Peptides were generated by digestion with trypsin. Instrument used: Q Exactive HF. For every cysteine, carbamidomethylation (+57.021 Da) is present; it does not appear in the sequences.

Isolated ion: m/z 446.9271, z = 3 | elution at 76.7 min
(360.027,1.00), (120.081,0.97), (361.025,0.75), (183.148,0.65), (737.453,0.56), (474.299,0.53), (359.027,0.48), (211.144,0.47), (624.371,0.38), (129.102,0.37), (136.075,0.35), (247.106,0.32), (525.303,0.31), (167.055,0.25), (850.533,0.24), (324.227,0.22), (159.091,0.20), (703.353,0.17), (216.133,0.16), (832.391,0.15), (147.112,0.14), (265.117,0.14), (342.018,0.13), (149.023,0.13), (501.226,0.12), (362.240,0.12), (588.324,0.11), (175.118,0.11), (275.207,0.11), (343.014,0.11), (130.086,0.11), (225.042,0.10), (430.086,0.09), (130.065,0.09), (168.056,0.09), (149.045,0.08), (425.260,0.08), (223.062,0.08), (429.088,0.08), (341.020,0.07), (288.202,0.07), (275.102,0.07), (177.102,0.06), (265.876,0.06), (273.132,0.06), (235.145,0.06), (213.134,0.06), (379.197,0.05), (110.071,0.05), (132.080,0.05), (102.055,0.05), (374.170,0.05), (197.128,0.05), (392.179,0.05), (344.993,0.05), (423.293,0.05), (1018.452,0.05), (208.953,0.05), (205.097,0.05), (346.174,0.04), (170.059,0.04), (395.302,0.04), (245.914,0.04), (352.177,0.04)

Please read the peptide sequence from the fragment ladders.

The uncharged mass of the precursor at m/z 446.9271 (3+) is 1337.759 Da.

y series | from C-terminus | start H2O + H+ (19.018):
y1 147.112: +128.094 = K
y2 275.207: +128.095 = K
y3 362.240: +87.033 = S
y4 525.303: +163.063 = Y
y5 624.371: +99.068 = V
y6 737.453: +113.082 = L/I
y7 850.533: +113.080 = L/I
From the last y ion to the intact peptide (MH+): 488.23 = an unread stretch

What the steps support is <gap 488.23>LLVYSKK; they leave the rest open. I and L are not distinguished.

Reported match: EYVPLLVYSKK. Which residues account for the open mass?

488.23: EYVP, 488.227 by calculation
Total: 1337.759 Da calculated, 1337.759 Da from the precursor.

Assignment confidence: very high, 99%
Peak assignments: 102.055 a1 | 129.102 y1-H2O | 130.086 y1-NH3 | 136.075 imm Y | 147.112 y1 | 265.117 a2 | 275.102 b2-H2O | 275.207 y2 | 324.227 internal PLL | 362.240 y3 | 374.170 b3-H2O | 379.197 internal YSK | 392.179 b3 | 423.293 internal VPLL | 474.299 y8(2+) | 525.303 y4 | 588.324 b10-NH3(2+) | 624.371 y5 | 737.453 y6 | 850.533 y7